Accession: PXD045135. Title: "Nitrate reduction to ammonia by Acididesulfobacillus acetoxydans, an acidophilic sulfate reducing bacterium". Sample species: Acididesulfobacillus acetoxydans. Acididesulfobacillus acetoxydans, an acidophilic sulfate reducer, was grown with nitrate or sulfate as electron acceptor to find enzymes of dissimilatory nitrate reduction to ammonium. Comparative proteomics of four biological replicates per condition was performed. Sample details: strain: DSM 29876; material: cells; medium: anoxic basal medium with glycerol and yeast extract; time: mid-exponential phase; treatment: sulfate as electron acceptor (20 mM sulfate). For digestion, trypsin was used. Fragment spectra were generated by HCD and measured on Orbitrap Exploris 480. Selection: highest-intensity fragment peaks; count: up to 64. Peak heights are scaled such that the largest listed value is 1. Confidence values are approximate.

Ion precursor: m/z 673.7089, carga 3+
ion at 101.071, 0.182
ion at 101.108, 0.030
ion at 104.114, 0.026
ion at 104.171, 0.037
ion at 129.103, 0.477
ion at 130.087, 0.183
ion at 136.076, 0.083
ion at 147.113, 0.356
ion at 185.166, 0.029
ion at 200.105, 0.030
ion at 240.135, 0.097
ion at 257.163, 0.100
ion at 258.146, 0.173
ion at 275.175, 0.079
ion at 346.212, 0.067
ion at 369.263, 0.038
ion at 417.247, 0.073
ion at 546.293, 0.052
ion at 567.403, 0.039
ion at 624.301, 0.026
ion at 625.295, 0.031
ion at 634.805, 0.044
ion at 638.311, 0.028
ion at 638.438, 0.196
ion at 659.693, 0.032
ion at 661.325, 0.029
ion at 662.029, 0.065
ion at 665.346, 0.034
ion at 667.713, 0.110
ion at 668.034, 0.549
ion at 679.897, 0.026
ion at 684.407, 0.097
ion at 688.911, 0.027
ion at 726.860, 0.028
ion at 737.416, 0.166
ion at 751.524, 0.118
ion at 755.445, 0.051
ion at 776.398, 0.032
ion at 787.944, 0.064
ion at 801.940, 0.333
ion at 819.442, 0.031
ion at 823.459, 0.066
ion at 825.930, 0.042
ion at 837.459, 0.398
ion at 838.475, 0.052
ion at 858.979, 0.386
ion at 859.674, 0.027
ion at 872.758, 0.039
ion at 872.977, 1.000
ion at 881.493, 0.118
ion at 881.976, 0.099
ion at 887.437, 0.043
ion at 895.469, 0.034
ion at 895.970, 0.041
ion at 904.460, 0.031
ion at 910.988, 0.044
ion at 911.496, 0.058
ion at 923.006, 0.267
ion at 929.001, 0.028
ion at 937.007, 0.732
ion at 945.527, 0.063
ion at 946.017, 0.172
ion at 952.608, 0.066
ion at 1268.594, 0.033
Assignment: VLRVVALSGGYSRDEAAQK
Assignment confidence: 0.99
Modifications: none
Molecular formula: C87H147N27O28
Mass error: +6.9 ppm
Share of listed intensity explained: 75%
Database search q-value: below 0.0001
Protein: fructose-bisphosphate aldolase (DEACI_0562, A0A8S0WYF7)
Position in protein: 243-261
Measured neutral mass: 2018.105 Da
Peak labels: b17²⁺ = 872.977; b18²⁺ = 937.007; precursor-NH3³⁺ = 668.034; y1-H2O = 129.103; b16²⁺ = 837.459; y1 = 147.113; b15²⁺ = 801.940; b6 = 638.438; y1-NH3 = 130.087; imm. Q = 101.071; y2-NH3 = 258.146; b14²⁺ = 737.416; b7 = 751.524; precursor-H2O³⁺ = 667.713; y2-H2O = 257.163; imm. Y = 136.076; y2 = 275.175; y4 = 417.247; y3 = 346.212; b10 = 952.608; y5 = 546.293; y12²⁺ = 634.805; y8-NH3 = 887.437; y16²⁺ = 825.930; y17-NH3²⁺ iso1 = 895.970; b5 = 567.403; b3 = 369.263; y17-NH3²⁺ = 895.469; y12 = 1268.594; y15²⁺ = 776.398; y8 = 904.460; internal AQ = 200.105; imm. K = 101.108; a2 = 185.166; y6 = 661.325; y14²⁺ = 726.860; b13²⁺ = 679.897